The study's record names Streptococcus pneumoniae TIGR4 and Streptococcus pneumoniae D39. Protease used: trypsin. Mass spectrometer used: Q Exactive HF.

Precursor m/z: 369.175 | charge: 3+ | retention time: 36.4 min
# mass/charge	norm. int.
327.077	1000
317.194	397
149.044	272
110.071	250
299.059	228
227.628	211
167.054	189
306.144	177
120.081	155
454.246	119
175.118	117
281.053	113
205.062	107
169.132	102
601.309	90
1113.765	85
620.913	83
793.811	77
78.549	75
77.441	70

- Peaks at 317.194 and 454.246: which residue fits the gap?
  gap=137.052; residue=histidine (H); residue mass=137.059

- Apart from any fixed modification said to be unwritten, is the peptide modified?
  Yes, it has oxidation on M1.

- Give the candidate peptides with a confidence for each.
  M(+15.99)LEDFHAAR, probability 99%

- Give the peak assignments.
  175.118: y1+
317.194: y3+
454.246: y4+
227.628: y4++
601.309: y5+
110.071: imm. H
120.081: imm. F

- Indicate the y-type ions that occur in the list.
  y1, y3, y4 and y5.

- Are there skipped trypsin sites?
  Missed sites: 0.

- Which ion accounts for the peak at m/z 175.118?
  m/z 175.118 is assigned as y1+, that is, the last residue (R), charge 1+.